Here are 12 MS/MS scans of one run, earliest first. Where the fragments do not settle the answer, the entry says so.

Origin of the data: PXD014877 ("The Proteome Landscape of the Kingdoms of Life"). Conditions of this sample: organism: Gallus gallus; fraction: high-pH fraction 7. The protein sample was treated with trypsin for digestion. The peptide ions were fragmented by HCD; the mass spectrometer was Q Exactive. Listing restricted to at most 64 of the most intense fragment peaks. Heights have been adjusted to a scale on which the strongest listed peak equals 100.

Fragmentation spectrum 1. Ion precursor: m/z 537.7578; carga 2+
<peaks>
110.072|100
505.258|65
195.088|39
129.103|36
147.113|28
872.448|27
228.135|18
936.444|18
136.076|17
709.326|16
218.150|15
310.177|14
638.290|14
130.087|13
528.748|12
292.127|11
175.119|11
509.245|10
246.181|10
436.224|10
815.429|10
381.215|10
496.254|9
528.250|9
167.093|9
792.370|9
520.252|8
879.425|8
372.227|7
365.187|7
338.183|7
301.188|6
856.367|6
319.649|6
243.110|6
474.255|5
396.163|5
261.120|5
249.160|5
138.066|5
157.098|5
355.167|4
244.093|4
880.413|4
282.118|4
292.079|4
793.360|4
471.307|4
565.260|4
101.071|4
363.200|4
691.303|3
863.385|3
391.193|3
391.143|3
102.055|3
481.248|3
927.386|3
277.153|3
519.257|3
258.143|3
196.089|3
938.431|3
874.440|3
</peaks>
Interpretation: HGSNLEAM(ox)AK with an M+1 precursor
Est. probability: 99%
Alternative assignments: -
Taxon: Gallus gallus | Order not fixed by the main ion series: none
Labelled peaks: 147.11 (y1); 218.15 (y2); 365.19 (y3); 436.22 (y4); 565.26 (y5); 879.43 (y8); 936.44 (y9); 195.09 (b2); 282.12 (b3); 396.16 (b4); 509.25 (b5); 638.29 (b6); 319.65 (b6++); 709.33 (b7); 355.17 (b7++); 856.37 (b8); 129.10 (y1-H2O); 130.09 (y1-NH3); 301.19 (y3-CH4SO); 372.23 (y4-CH4SO); 815.43 (y8-CH4SO); 872.45 (y9-CH4SO); 792.37 (b8-CH4SO); 167.09 (a2); 505.26 (parent-CH4SO++); 528.25 (parent-H2O++); 528.75 (parent-NH3++); 228.14 (int. NL); 102.06 (immonium E); 110.07 (immonium H)

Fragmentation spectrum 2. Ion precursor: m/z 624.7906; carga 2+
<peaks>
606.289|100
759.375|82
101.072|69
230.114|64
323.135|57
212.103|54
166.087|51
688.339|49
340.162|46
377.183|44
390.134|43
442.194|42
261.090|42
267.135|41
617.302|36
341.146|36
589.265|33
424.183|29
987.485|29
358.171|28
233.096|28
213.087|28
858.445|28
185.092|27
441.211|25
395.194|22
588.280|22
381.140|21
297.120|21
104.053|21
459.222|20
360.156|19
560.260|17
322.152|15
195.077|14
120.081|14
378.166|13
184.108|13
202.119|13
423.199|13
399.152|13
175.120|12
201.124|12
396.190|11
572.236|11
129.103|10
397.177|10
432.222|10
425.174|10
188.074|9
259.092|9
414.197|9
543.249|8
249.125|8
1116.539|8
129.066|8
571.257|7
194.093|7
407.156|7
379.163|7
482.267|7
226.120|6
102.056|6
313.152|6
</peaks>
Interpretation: MEEVAAGQGAER with an M+1 precursor
Est. probability: 99%
Alternative assignments: -
Taxon: Gallus gallus | Order not fixed by the main ion series: G7-Q8, G9-E11
Labelled peaks: 175.12 (y1); 432.22 (y4); 617.30 (y6); 688.34 (y7); 759.38 (y8); 858.45 (y9); 987.49 (y10); 1116.54 (y11); 261.09 (b2); 390.13 (b3); 358.17 (y3-NH3); 543.25 (y5-NH3); 233.10 (a2); 101.07 (immonium Q); 102.06 (immonium E); 104.05 (immonium M)

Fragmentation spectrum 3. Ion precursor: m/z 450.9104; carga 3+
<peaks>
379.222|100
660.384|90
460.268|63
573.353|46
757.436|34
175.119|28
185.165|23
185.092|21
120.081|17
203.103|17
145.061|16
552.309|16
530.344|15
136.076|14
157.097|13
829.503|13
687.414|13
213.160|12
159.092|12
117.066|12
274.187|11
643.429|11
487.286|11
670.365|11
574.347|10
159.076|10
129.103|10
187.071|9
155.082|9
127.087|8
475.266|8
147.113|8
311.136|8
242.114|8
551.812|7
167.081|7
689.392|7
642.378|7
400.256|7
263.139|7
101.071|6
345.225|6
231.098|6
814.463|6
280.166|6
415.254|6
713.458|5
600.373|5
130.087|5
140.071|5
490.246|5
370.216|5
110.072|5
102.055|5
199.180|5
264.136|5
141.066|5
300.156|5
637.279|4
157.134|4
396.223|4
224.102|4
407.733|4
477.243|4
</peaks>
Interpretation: TEQYWIK(cam)VAR
Est. probability: 75%
Alternative assignments: -
Labelled peaks: 175.12 (y1); 345.23 (y3); 530.34 (y4); 643.43 (y5); 829.50 (y6); 415.25 (y6++); 231.10 (b2); 552.31 (y8-NH3++); 203.10 (a2); 101.07 (immonium Q); 102.06 (immonium E); 136.08 (immonium Y); 159.09 (immonium W)

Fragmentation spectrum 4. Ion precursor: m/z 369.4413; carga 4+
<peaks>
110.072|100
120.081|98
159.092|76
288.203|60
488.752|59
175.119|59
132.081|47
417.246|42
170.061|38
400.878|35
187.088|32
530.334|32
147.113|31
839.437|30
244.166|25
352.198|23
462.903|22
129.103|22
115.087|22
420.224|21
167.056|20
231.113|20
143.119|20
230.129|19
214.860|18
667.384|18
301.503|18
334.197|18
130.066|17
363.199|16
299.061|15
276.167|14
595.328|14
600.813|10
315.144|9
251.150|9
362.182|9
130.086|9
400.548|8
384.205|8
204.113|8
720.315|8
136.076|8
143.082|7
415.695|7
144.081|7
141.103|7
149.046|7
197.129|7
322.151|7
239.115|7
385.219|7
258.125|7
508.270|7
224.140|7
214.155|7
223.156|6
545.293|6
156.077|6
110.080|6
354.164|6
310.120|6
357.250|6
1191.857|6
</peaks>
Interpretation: AWQLHGDHLELR
Est. probability: 90%
Alternative assignments: -
Taxon: Gallus gallus | Peptide ends: one end was not made by the enzyme | Order not fixed by the main ion series: A1-W2, G6-D7
Labelled peaks: 175.12 (y1); 288.20 (y2); 417.25 (y3); 530.33 (y4); 667.38 (y5); 334.20 (y5++); 839.44 (y7); 420.22 (y7++); 488.75 (y8++); 545.29 (y9++); 258.13 (b2); 600.81 (y10-NH3++); 230.13 (a2); 223.16 (int. LH-CO); 251.15 (int. LH); 315.14 (int. WQ); 110.07 (immonium H); 159.09 (immonium W)

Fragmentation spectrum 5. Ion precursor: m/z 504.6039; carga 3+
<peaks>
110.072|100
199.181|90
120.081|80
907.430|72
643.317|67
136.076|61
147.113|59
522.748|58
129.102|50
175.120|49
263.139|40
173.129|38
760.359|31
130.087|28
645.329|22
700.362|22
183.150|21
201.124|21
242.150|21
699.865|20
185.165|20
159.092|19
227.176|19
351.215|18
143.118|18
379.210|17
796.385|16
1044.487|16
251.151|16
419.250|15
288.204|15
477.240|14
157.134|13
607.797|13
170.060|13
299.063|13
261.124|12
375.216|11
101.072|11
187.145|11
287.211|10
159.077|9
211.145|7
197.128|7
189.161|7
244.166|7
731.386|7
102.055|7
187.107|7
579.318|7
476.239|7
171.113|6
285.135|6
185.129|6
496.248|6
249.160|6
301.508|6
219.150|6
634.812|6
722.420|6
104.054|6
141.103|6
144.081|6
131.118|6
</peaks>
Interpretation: IIAGLHFDQEVNR
Est. probability: 99%
Alternative assignments: -
Peptide ends: one end was not made by the enzyme | Order not fixed by the main ion series: G4-L5, Q9-N12
Labelled peaks: 175.12 (y1); 645.33 (y5); 760.36 (y6); 907.43 (y7); 1044.49 (y8); 522.75 (y8++); 607.80 (y10++); 643.32 (y11++); 699.87 (y12++); 227.18 (b2); 634.81 (y11-NH3++); 199.18 (a2); 143.12 (int. GL-CO); 157.13 (int. IA-CO); 171.11 (int. GL); 185.13 (int. IA); 242.15 (int. IAG); 251.15 (int. LH); 285.14 (int. HF); 379.21 (int. AGLH); 101.07 (immonium Q); 102.06 (immonium E); 110.07 (immonium H); 120.08 (immonium F); 700.36 (y12++ iso1)

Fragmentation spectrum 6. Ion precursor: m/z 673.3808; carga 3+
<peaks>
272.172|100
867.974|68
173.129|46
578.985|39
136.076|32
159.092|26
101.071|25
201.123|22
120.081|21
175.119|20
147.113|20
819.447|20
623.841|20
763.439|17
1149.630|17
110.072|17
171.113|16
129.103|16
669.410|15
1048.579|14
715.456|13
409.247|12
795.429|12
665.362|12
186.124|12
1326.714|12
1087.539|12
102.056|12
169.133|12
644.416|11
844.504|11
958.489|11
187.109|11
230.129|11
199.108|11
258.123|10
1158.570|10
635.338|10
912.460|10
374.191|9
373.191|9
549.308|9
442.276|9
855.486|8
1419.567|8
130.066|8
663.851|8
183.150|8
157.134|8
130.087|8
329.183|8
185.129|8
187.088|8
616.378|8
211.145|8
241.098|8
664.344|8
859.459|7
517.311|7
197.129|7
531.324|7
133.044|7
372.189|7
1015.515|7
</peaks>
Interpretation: LGLPPLTPEQQEALQK(cam)AK
Est. probability: 70%
Alternative assignments: -
Labelled peaks: 147.11 (y1); 531.32 (y4); 644.42 (y5); 715.46 (y6); 844.50 (y7); 1326.71 (y11); 663.85 (y11++); 819.45 (y14++); 867.97 (y15++); 578.99 (y15+++); 171.11 (b2); 129.10 (y1-H2O); 130.09 (y1-NH3); 201.12 (y2-NH3); 859.46 (y15-NH3++); 409.25 (int. PPLT); 635.34 (int. PPLTPE); 101.07 (immonium Q); 102.06 (immonium E)

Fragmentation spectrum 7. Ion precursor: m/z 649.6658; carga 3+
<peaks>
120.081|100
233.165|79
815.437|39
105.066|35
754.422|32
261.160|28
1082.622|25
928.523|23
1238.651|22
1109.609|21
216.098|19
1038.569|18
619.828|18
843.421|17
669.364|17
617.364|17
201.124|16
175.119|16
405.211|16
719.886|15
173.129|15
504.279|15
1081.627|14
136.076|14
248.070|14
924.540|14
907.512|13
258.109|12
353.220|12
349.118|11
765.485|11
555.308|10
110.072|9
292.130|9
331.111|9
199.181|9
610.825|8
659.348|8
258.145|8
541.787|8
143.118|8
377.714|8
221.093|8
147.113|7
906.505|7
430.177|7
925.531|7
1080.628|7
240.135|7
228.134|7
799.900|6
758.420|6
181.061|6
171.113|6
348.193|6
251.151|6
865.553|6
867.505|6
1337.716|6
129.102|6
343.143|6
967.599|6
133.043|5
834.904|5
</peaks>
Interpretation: FLSC(cam)TVEANGIHLVTER with an M+1 precursor
Est. probability: 99%
Alternative assignments: -
Order not fixed by the main ion series: F1-L2, N9-G10, T15-E16
Labelled peaks: 175.12 (y1); 405.21 (y3); 504.28 (y4); 617.36 (y5); 754.42 (y6); 377.71 (y6++); 867.51 (y7); 1038.57 (y9); 1109.61 (y10); 555.31 (y10++); 1238.65 (y11); 619.83 (y11++); 1337.72 (y12); 669.36 (y12++); 719.89 (y13++); 799.90 (y14++); 843.42 (y15++); 261.16 (b2); 348.19 (b3); 907.51 (y8-NH3); 610.83 (y11-H2O++); 834.90 (y15-NH3++); 233.17 (a2); 143.12 (int. GI-CO); 171.11 (int. GI); 173.13 (int. LS-CO); 201.12 (int. LS); 248.07 (int. SC(cam)); 251.15 (int. IH); 349.12 (int. SC(cam)T); 110.07 (immonium H); 120.08 (immonium F); 133.04 (immonium C(cam))

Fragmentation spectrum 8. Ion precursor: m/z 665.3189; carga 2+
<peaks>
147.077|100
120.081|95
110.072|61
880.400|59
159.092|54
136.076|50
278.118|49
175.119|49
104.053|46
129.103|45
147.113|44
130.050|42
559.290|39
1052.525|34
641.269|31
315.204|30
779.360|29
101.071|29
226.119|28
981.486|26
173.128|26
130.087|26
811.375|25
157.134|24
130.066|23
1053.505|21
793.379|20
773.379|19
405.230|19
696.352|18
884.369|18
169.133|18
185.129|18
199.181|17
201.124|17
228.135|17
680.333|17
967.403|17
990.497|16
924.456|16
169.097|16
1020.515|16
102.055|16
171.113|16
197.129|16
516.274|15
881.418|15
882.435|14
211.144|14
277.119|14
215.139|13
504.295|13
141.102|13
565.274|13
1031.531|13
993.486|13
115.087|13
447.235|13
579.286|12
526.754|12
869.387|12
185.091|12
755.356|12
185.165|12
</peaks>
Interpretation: GGHVDLTMLGAMQ
Est. probability: 99%
Alternative assignments: -
Peptide ends: one end was not made by the enzyme | Order not fixed by the main ion series: G1-L6
Labelled peaks: 147.08 (y1); 278.12 (y2); 579.29 (b6); 680.33 (b7); 811.38 (b8); 924.46 (b9); 981.49 (b10); 1052.53 (b11); 526.75 (b11++); 130.05 (y1-NH3); 793.38 (b8-H2O); 101.07 (immonium Q); 104.05 (immonium M); 110.07 (immonium H)

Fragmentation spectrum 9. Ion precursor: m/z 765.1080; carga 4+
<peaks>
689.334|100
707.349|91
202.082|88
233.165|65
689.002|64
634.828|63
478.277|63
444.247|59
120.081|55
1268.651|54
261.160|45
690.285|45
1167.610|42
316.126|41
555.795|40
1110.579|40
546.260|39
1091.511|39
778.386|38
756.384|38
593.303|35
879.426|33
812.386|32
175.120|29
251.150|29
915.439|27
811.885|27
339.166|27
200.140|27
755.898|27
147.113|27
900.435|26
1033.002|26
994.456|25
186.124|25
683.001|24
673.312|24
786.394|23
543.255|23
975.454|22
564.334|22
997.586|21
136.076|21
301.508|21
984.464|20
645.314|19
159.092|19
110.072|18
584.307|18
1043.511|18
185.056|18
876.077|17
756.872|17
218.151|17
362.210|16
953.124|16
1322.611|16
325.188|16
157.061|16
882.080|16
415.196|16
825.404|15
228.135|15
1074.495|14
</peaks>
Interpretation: SNNVEMDWVLK(cam)HTGPNSPDTANDGFVR
Est. probability: 20%
Alternative assignments: SNNVEMDWVLKH(cam)TGPNSPDTANDGFVR - 10%
Labelled peaks (top candidate): 175.12 (y1); 478.28 (y4); 593.30 (y5); 707.35 (y6); 778.39 (y7); 879.43 (y8); 994.46 (y9); 1091.51 (y10); 546.26 (y10++); 202.08 (b2); 316.13 (b3); 415.20 (b4); 689.33 (y6-H2O); 1074.50 (y10-NH3); 1033.00 (y19-NH3++); 185.06 (b2-NH3); 975.45 (b17-NH3++); 110.07 (immonium H); 120.08 (immonium F); 159.09 (immonium W)

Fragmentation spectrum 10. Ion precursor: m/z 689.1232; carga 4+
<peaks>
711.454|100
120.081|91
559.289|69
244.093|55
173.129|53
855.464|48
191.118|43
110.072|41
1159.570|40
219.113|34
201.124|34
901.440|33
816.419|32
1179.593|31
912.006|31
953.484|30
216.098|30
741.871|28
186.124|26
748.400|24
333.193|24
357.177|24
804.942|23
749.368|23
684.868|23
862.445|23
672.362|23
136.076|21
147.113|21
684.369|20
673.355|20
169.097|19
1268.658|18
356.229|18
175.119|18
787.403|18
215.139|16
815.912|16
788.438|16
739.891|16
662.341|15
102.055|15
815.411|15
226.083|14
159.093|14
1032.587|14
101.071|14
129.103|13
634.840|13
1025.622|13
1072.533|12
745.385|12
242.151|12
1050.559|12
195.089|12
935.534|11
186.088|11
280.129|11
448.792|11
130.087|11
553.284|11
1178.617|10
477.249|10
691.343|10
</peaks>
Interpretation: HGTVASHPPVQLEEFVEK(cam)PGGILVR
Est. probability: 40%
Alternative assignments: -
Labelled peaks: 175.12 (y1); 711.45 (y7); 356.23 (y7++); 448.79 (y8++); 1025.62 (y9); 935.53 (y16++); 1032.59 (y18++); 195.09 (b2); 553.28 (b6); 787.40 (b8); 741.87 (b14++); 815.41 (b15++); 684.87 (parent-NH3++++); 101.07 (immonium Q); 102.06 (immonium E); 110.07 (immonium H); 120.08 (immonium F); 815.91 (b15++ iso1); 816.42 (b15++ iso2)

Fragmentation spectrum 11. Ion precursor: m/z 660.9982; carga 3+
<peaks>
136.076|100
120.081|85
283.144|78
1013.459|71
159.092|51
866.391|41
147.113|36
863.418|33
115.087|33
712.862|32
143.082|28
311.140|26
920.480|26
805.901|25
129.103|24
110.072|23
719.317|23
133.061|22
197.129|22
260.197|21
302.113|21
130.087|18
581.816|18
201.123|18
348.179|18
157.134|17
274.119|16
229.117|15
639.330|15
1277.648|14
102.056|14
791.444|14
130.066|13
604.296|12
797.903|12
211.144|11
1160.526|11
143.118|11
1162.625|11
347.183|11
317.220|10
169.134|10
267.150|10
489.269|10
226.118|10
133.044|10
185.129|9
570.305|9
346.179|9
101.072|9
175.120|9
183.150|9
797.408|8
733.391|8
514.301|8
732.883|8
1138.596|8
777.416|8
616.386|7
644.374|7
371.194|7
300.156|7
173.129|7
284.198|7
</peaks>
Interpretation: AAIDWFDGK(cam)EFNGNVIK
Est. probability: 75%
Alternative assignments: -
Labelled peaks: 147.11 (y1); 260.20 (y2); 644.37 (y6); 791.44 (y7); 920.48 (y8); 1162.63 (y10); 581.82 (y10++); 1277.65 (y11); 639.33 (y11++); 712.86 (y12++); 805.90 (y13++); 863.42 (y14++); 143.08 (b2); 371.19 (b4); 129.10 (y1-H2O); 130.09 (y1-NH3); 115.09 (a2); 300.16 (int. AID); 102.06 (immonium E); 120.08 (immonium F); 159.09 (immonium W)

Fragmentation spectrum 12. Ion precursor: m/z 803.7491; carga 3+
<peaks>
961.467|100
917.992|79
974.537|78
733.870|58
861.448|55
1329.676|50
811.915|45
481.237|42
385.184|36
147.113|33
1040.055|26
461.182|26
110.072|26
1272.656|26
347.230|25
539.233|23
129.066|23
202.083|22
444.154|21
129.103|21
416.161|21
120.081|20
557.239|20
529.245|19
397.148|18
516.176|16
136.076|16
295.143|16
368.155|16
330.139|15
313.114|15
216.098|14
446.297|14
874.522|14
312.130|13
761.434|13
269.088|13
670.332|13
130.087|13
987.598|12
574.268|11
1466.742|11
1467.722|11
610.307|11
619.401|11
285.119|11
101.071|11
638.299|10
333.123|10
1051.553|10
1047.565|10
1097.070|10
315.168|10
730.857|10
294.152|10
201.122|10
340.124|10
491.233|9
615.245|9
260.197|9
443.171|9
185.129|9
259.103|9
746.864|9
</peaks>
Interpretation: AGSNMLLVGVHGPTIPC(cam)EEVSIK with an M+1 precursor
Est. probability: 99%
Alternative assignments: -
Order not fixed by the main ion series: A1-G2, G9-V10, P13-I15, P16-E19
Labelled peaks: 147.11 (y1); 260.20 (y2); 347.23 (y3); 446.30 (y4); 961.47 (y8); 481.24 (y8++); 1272.66 (y11); 1329.68 (y12); 1466.74 (y13); 733.87 (y13++); 811.92 (y15++); 861.45 (y16++); 917.99 (y17++); 974.54 (y18++); 1040.06 (y19++); 1097.07 (y20++); 129.07 (b2); 216.10 (b3); 330.14 (b4); 461.18 (b5); 574.27 (b6); 129.10 (y1-H2O); 130.09 (y1-NH3); 312.13 (b4-H2O); 313.11 (b4-NH3); 443.17 (b5-H2O); 444.15 (b5-NH3); 557.24 (b6-NH3); 101.07 (a2); 201.12 (int. SI); 202.08 (int. SN); 259.10 (int. GSN); 333.12 (int. SNM); 516.18 (int. PC(cam)EE); 615.25 (int. PC(cam)EEV); 110.07 (immonium H)